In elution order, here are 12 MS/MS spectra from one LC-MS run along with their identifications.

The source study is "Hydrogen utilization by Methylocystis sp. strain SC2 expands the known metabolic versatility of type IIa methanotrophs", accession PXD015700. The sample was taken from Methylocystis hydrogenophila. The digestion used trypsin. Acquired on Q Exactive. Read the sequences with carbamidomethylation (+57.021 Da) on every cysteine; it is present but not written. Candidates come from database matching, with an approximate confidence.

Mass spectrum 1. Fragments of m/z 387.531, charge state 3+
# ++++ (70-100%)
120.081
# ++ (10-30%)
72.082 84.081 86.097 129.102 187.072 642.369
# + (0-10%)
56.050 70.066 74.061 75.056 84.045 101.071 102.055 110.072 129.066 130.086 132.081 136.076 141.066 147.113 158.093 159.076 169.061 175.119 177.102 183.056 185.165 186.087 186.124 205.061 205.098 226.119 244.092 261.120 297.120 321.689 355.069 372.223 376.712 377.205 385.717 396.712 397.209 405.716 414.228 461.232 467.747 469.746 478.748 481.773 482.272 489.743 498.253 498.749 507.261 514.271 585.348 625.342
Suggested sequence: FGEGQGGRPQK [99%]
Modifications: none
Molecular formula: C49H77N17O16
Monoisotopic mass: 1159.5734 Da
Intensity explained: 78%
Cleavages seen: 8 of 10
Labelled peaks:
ion	m/z
P immonium	70.066
y1(2+)	74.061
E-H2O immonium	84.045
K-NH3 immonium	84.081
Q immonium	101.071
E immonium	102.055
F immonium	120.081
y1-H2O	129.102
y1-NH3	130.086
y1	147.113
int(GQ-CO)	158.093
int(GE-CO)	159.076
int(GE-H2O)	169.061
a2	177.102
int(GQ)	186.087
int(GE)	187.072
b2	205.098
int(PQ)	226.119
int(GEG)	244.092
y6(2+)	321.689
y3	372.223
y7-NH3(2+)	377.205
y7(2+)	385.717
y8-NH3(2+)	405.716
y8(2+)	414.228
y9-H2O(2+)	469.746
y9(2+)	478.748
y10-H2O(2+)	498.253
y10-NH3(2+)	498.749
y10(2+)	507.261
y5	585.348
y6-NH3	625.342
y6	642.369

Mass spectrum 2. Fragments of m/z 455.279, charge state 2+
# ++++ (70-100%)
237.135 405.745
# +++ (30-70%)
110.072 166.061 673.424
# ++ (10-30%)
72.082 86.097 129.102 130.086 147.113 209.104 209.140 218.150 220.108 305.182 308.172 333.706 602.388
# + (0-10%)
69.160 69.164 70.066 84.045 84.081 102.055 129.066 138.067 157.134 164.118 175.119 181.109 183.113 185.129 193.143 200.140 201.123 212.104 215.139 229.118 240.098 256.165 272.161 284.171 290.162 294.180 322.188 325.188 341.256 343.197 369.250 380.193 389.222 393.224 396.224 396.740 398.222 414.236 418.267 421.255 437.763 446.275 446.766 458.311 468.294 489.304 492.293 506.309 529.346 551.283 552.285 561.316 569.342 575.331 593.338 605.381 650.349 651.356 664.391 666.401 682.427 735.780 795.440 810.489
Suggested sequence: VHALAISAK [99%]
Modifications: none
Molecular formula: C41H72N12O11
Monoisotopic mass: 908.5444 Da
Intensity explained: 72%
Cleavages seen: 8 of 8
Labelled peaks:
ion	m/z
V immonium	72.082
K-NH3 immonium	84.081
L/I immonium	86.097
H immonium	110.072
y1-H2O	129.102
y1-NH3	130.086
y1	147.113
int(AL-CO)	157.134
int(HA-CO)	181.109
int(AL)	185.129
y2-H2O	200.140
y2-NH3	201.123
int(HA)	209.104
a2	209.140
y2	218.150
b2	237.135
int(ALA)	256.165
int(AIS)	272.161
b3-H2O	290.162
y3	305.182
b3	308.172
int(HAL)	322.188
int(AISA)	343.197
int(ALAI)	369.250
int(HALA)	393.224
y8-H2O(2+)	396.740
y8(2+)	405.745
y4	418.267
b4	421.255
parent-H2O(2+)	446.275
parent-NH3(2+)	446.766
y5	489.304
b5	492.293
y6	602.388
b6	605.381
y7	673.424
y8	810.489

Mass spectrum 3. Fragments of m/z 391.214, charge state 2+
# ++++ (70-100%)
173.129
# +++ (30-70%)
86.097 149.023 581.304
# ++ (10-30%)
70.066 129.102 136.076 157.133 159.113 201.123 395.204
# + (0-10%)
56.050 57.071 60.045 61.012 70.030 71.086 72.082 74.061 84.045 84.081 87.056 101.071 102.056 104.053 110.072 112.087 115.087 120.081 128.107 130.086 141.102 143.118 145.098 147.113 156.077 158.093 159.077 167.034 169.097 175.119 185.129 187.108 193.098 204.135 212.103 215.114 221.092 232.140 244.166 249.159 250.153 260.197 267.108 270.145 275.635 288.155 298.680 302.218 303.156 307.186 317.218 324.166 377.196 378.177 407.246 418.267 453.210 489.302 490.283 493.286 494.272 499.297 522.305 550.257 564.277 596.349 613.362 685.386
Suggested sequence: SLSVYGR [99%]
Modifications: none
Molecular formula: C34H56N10O11
Monoisotopic mass: 780.4130 Da
Intensity explained: 57%
Cleavages seen: 5 of 6
Labelled peaks:
ion	m/z
a1	60.045
V immonium	72.082
L/I immonium	86.097
R-NH3 immonium	112.087
Y immonium	136.076
y1-NH3	158.093
int(SV-CO)	159.113
int(SV-H2O)	169.097
a2	173.129
y1	175.119
int(SV)	187.108
int(YG-CO)	193.098
b2	201.123
y2-NH3	215.114
int(YG)	221.092
y2	232.140
b3-H2O	270.145
b3	288.155
y3-H2O	377.196
y3-NH3	378.177
y3	395.204
y4	494.272
y5-NH3	564.277
y5	581.304

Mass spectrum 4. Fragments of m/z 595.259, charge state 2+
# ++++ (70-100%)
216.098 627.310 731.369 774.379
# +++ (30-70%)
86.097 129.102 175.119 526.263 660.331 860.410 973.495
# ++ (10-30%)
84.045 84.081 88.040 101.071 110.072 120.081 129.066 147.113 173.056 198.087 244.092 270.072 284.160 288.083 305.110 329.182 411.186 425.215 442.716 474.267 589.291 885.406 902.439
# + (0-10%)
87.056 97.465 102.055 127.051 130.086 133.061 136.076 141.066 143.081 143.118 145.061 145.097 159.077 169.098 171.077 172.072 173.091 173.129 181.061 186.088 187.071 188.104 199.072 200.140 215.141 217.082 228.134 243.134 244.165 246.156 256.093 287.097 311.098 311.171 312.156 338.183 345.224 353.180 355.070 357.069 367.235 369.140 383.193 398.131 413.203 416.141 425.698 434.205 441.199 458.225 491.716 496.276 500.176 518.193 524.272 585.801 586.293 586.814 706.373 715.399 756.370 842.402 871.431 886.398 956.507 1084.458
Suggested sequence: DGDQFTTSYR [99%]
Modifications: none
Molecular formula: C50H72N14O20
Monoisotopic mass: 1188.5047 Da
Intensity explained: 35%
Cleavages seen: 8 of 9
Labelled peaks:
ion	m/z
Q-NH3 immonium	84.045
a1	88.040
Q immonium	101.071
F immonium	120.081
Y immonium	136.076
a2	145.061
b2	173.056
y1	175.119
b3-H2O	270.072
b3	288.083
y2	338.183
b4-H2O	398.131
b4	416.141
y3	425.215
y7-H2O(2+)	442.716
y4	526.263
y5	627.310
y6-H2O	756.370
y6	774.379
y7-NH3	885.406
y7	902.439

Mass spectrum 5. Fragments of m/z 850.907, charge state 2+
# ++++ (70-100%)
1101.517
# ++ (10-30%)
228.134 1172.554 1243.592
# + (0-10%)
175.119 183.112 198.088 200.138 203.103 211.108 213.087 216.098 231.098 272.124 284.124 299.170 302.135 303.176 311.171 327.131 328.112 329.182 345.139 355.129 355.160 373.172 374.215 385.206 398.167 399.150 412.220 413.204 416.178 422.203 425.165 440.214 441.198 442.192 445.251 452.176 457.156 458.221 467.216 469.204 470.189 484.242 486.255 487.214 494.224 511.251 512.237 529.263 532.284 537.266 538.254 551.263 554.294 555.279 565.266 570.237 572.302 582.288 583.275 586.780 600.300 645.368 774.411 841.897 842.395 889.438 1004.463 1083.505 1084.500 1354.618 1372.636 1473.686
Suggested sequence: LNTEAAPDDEISAAQR [98%]
Modifications: none
Molecular formula: C69H113N21O29
Monoisotopic mass: 1699.8013 Da
Intensity explained: 89%
Cleavages seen: 14 of 15
Labelled peaks:
ion	m/z
y1	175.119
int(NT-H2O)	198.088
a2	200.138
int(TE-CO)	203.103
b2-NH3	211.108
int(PD)	213.087
int(NT)	216.098
b2	228.134
int(TE)	231.098
int(EAA)	272.124
int(APD)	284.124
int(TEA)	302.135
y2	303.176
b3-H2O	311.171
int(NTE-H2O)	327.131
int(PDD)	328.112
b3	329.182
int(NTE)	345.139
int(AAPD)	355.160
int(TEAA)	373.172
y3	374.215
int(APDD)	399.150
int(NTEA)	416.178
b4-H2O	440.214
b4-NH3	441.198
y4	445.251
int(PDDE)	457.156
b4	458.221
y9-NH3(2+)	494.224
b5-H2O	511.251
b5-NH3	512.237
b5	529.263
y5	532.284
y10(2+)	551.263
int(PDDEI)	570.237
a6	572.302
b6-H2O	582.288
b6-NH3	583.275
y11(2+)	586.780
b6	600.300
y6	645.368
y7	774.411
parent-H2O(2+)	841.897
parent-NH3(2+)	842.395
y8	889.438
y9	1004.463
y10-H2O	1083.505
y10-NH3	1084.500
y10	1101.517
y11	1172.554
y12	1243.592
y13-H2O	1354.618
y13	1372.636
y14	1473.686

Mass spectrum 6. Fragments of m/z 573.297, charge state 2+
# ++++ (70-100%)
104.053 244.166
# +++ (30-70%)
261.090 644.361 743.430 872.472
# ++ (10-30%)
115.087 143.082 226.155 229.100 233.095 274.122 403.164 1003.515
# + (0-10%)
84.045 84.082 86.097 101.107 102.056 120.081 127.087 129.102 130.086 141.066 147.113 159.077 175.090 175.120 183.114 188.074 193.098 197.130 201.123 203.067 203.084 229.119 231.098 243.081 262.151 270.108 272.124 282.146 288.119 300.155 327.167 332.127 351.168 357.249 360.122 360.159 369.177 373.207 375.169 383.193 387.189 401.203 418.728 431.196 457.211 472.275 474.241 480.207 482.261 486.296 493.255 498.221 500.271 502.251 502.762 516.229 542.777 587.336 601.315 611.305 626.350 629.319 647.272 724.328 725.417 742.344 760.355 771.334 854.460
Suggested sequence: AAMEVGTEIPK [99%]
Modifications: none
Molecular formula: C49H84N12O17S
Monoisotopic mass: 1144.5798 Da
Intensity explained: 86%
Cleavages seen: 9 of 10
Labelled peaks:
ion	m/z
E-H2O immonium	84.045
K-NH3 immonium	84.082
L/I immonium	86.097
K immonium	101.107
E immonium	102.056
M immonium	104.053
a2	115.087
y1-H2O	129.102
y1-NH3	130.086
int(GT-H2O)	141.066
b2	143.082
y1	147.113
int(GT)	159.077
int(AM-CO)	175.090
int(EV-CO)	201.123
int(AM)	203.084
y2-H2O	226.155
int(EV)	229.119
int(TE)	231.098
int(ME-CO)	233.095
int(ME-H2O)	243.081
y2	244.166
int(ME)	261.090
int(GTE-H2O)	270.108
b3	274.122
int(GTE)	288.119
int(AME)	332.127
y3	357.249
int(MEV)	360.159
a4	375.169
int(EVGT)	387.189
int(GTEI)	401.203
b4	403.164
int(AMEV)	431.196
y4	486.296
y9-H2O(2+)	493.255
y5	587.336
y6-H2O	626.350
y6	644.361
y7-H2O	725.417
y7	743.430
b8-H2O	771.334
y8-H2O	854.460
y8	872.472
y9	1003.515

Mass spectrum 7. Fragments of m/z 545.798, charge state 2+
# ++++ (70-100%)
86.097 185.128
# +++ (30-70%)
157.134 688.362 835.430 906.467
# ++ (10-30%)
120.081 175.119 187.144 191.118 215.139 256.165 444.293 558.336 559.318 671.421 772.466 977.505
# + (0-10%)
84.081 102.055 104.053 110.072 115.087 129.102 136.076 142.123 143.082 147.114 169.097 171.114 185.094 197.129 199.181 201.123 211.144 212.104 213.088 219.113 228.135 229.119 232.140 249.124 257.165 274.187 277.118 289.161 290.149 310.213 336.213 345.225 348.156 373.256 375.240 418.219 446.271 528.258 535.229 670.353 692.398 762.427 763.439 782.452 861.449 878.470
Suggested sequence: LAAFEDAVVR [99%]
Modifications: none
Molecular formula: C49H79N13O15
Monoisotopic mass: 1089.5819 Da
Intensity explained: 79%
Cleavages seen: 9 of 9
Labelled peaks:
ion	m/z
L/I immonium	86.097
E immonium	102.055
int(AA-CO)	115.087
F immonium	120.081
int(AA)	143.082
a2	157.134
int(AV)	171.114
y1	175.119
b2	185.128
int(AF-CO)	191.118
int(AF)	219.113
int(FE-CO)	249.124
b3	256.165
y2	274.187
int(FE)	277.118
int(AAF)	290.149
int(AFE)	348.156
y3	373.256
y7(2+)	418.219
y4	444.293
y5	559.318
y6-H2O	670.353
y6	688.362
y7	835.430
y8	906.467
y9	977.505

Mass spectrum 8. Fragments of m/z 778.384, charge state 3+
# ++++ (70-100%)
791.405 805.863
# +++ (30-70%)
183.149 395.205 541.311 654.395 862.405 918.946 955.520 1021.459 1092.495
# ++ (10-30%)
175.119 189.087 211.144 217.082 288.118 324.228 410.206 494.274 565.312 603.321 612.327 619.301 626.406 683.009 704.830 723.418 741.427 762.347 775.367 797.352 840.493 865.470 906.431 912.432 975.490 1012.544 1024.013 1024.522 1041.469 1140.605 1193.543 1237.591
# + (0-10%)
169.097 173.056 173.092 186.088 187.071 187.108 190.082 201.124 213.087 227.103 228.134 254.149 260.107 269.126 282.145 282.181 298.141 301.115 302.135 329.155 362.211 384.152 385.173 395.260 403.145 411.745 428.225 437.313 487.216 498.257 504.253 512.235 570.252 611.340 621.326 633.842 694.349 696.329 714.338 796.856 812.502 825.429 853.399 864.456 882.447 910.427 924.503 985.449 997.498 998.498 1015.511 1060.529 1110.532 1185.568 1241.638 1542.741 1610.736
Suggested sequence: RGDVIISVDGQTADDPEAVGYR [99%]
Modifications: none
Molecular formula: C98H157N29O37
Monoisotopic mass: 2332.1295 Da
Intensity explained: 52%
Cleavages seen: 19 of 21
Labelled peaks:
ion	m/z
int(SV-H2O)	169.097
int(GD)	173.056
int(TA)	173.092
y1	175.119
int(GQ)	186.088
int(AD)	187.071
int(SV)	187.108
int(IS)	201.124
int(DP)	213.087
int(PE)	227.103
int(AVG)	228.134
int(TAD)	288.118
int(PEA)	298.141
int(DGQ)	301.115
int(SVD)	302.135
b3	329.155
b7-H2O(2+)	362.211
y3	395.205
int(TADD)	403.145
b8-H2O(2+)	411.745
b4	428.225
y4	494.274
b10-NH3(2+)	498.257
b5	541.311
y5	565.312
b12-H2O(2+)	612.327
b12(2+)	621.326
b6	654.395
y6	694.349
b7-H2O	723.418
b7	741.427
y7	791.405
y15(2+)	796.856
y15(2+) iso1	797.352
a8	812.502
b8	840.493
y8	906.431
b9	955.520
b20(2+)	998.498
b10	1012.544
y9	1021.459
y10	1092.495
b11	1140.605
y11	1193.543
b12	1241.638
b15	1542.741

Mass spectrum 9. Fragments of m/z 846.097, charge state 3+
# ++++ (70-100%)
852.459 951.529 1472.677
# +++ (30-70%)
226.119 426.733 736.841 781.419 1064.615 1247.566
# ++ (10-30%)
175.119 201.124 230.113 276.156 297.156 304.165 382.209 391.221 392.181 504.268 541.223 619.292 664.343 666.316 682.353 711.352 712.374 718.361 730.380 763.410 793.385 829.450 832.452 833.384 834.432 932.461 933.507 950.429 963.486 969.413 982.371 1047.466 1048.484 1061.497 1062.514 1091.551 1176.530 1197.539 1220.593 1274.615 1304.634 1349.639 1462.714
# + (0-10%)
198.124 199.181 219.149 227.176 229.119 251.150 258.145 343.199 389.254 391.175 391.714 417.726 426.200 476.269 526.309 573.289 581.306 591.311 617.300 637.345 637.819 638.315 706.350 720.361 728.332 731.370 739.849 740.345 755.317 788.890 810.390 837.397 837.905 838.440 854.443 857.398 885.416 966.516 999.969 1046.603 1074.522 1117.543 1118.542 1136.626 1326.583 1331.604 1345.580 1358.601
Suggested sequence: IHTSAATVAVLPQAEDVDVDIDEK [98%]
Modifications: none
Molecular formula: C109H178N28O41
Monoisotopic mass: 2535.2704 Da
Intensity explained: 58%
Cleavages seen: 15 of 23
Labelled peaks:
ion	m/z
int(PQ-CO)	198.124
int(TV)	201.124
int(PQ)	226.119
int(DI)	229.119
int(SAA)	230.113
b2	251.150
y2-H2O	258.145
y2	276.156
int(PQA)	297.156
int(AATV)	343.199
b8-H2O(2+)	382.209
b9-H2O(2+)	417.726
int(PQAE)	426.200
b9(2+)	426.733
b10(2+)	476.269
y4	504.268
int(PQAED)	541.223
b6	581.306
y5	619.292
b7-H2O	664.343
b7	682.353
y6	718.361
y13-NH3(2+)	728.332
y13(2+)	736.841
b8-H2O	763.410
b8	781.419
y14(2+)	793.385
y7	833.384
b9	852.459
y8	932.461
b10-H2O	933.507
b10	951.529
b11-H2O	1046.603
b11	1064.615
y10	1176.530
y11	1247.566
y12-NH3	1358.601
y13	1472.677

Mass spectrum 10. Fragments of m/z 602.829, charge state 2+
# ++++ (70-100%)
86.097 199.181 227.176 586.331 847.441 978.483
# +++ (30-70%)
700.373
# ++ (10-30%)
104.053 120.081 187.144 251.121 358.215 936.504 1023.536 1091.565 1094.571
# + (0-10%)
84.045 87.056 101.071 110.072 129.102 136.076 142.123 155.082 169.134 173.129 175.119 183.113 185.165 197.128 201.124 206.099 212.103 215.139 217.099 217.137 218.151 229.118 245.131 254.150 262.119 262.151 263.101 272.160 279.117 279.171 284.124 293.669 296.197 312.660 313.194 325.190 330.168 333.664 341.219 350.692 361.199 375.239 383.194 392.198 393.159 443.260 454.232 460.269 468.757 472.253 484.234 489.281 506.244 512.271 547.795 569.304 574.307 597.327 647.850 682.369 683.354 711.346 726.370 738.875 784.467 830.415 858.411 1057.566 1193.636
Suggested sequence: LLMFNPNLSR [99%]
Modifications: none
Molecular formula: C54H89N15O14S
Monoisotopic mass: 1203.6434 Da
Intensity explained: 83%
Cleavages seen: 9 of 9
Labelled peaks:
ion	m/z
L/I immonium	86.097
N immonium	87.056
M immonium	104.053
F immonium	120.081
int(LS-CO)	173.129
y1	175.119
int(LS-H2O)	183.113
a2	199.181
int(LS)	201.124
int(NP)	212.103
int(LM-CO)	217.137
b2	227.176
int(LM)	245.131
int(MF-CO)	251.121
int(FN)	262.119
y2	262.151
int(MF)	279.117
y5(2+)	293.669
int(PNL)	325.190
y6(2+)	350.692
b3	358.215
y3	375.239
int(LMF)	392.198
int(MFN)	393.159
y4-NH3	472.253
y4	489.281
int(LMFN)	506.244
y5-NH3	569.304
y5	586.331
y6-H2O	682.369
y6-NH3	683.354
y6	700.373
b7	830.415
y7	847.441
y8	978.483
y9	1091.565

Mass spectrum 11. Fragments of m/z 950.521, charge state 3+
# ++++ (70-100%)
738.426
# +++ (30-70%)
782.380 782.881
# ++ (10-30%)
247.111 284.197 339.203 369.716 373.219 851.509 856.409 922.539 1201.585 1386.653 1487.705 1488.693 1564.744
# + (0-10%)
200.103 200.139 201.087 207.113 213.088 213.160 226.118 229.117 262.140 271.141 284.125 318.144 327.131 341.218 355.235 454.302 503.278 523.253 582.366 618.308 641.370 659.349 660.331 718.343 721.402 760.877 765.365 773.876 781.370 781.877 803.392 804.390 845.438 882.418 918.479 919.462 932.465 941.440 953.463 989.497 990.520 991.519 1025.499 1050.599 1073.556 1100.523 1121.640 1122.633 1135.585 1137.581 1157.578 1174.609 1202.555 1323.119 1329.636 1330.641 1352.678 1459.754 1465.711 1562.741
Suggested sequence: VLAAVQTSGYTTPTPIQAQAIPPALQGR [90%]
Modifications: none
Molecular formula: C127H209N35O39
Monoisotopic mass: 2848.5447 Da
Intensity explained: 40%
Cleavages seen: 12 of 27
Labelled peaks:
ion	m/z
b2	213.160
int(AQA)	271.141
b3	284.197
int(PIQ)	339.203
b4	355.235
y7(2+)	369.716
b5	454.302
b6	582.366
y6	641.370
y7-NH3	721.402
y7	738.426
y8	851.509
y9	922.539
b10	990.520
b10 iso1	991.519
y10	1050.599
b11-H2O	1073.556
y11	1121.640
b12-H2O	1174.609

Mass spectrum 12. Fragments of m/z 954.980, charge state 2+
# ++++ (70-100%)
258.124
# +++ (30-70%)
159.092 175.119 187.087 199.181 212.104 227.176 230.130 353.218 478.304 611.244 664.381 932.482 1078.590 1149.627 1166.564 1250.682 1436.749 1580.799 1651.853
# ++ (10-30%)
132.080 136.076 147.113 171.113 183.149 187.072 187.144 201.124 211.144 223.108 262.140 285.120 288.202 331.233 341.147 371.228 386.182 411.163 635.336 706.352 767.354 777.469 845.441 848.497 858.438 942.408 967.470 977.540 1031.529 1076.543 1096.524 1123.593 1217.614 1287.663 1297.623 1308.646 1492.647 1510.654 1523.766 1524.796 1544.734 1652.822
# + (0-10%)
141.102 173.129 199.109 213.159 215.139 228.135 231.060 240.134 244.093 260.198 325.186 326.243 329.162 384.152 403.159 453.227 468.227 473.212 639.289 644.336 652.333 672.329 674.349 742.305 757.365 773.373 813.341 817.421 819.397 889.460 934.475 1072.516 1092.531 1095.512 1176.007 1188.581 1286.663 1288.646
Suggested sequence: AWAGSGETATEALWFALK [99%]
Modifications: none
Molecular formula: C89H129N21O26
Monoisotopic mass: 1907.9418 Da
Intensity explained: 41%
Cleavages seen: 15 of 17
Labelled peaks:
ion	m/z
y1	147.113
W immonium	159.092
int(GE)	187.072
a2	230.130
b2	258.124
y2	260.198
b3	329.162
y3	331.233
b4	386.182
b5	473.212
y4	478.304
y5	664.381
b8-H2O	742.305
y6	777.469
b9-H2O	813.341
y16-H2O(2+)	817.421
y7	848.497
y8	977.540
y9	1078.590
y10	1149.627
y11	1250.682
y13	1436.749
y14	1523.766
y15	1580.799
y16	1651.853